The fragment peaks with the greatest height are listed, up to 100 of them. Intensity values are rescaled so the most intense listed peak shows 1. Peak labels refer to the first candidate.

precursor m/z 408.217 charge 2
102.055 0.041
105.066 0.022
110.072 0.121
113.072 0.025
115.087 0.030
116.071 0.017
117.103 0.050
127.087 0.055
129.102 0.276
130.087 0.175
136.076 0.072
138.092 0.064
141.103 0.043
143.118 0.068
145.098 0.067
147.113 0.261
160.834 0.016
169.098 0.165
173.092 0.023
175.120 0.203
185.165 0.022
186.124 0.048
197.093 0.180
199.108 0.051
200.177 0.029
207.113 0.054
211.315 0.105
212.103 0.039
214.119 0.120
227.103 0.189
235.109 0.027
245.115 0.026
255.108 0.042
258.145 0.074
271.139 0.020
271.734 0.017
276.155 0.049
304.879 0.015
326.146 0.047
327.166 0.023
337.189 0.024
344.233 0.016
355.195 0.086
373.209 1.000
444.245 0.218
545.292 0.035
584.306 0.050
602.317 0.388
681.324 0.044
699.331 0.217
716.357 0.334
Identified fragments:
147.113 → y_1
276.155 → y_2
373.209 → y_3
444.245 → y_4
545.292 → y_5
602.317 → y_6
716.357 → y_7
214.119 → b_2
271.139 → b_3
129.102 → y_1-H2O
130.087 → y_1-NH3
258.145 → y_2-H2O
355.195 → y_3-H2O
584.306 → y_6-H2O
699.331 → y_7-NH3
197.093 → b_2-NH3
186.124 → a_2
141.103 → internal-AP-CO
145.098 → internal-TA-CO
169.098 → internal-AP
173.092 → internal-TA
199.108 → internal-PE-CO
227.103 → internal-PE
327.166 → internal-GTAP
102.055 → Imm-E
Peptide matches: {"VNGTAPEK": 0.99}
Elemental formula: C34H58N10O13; Bond coverage: 7 of 7; From protein: N-acetyldiaminopimelate deacetylase (ykuR, O34916); Taxon: Bacillus subtilis; Measured neutral mass: 814.419 Da

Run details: The biological source of the sample is Bacillus subtilis subsp. subtilis str. 168. Sample conditions: strain: 168. Digestion enzyme: trypsin. MS used: Q Exactive.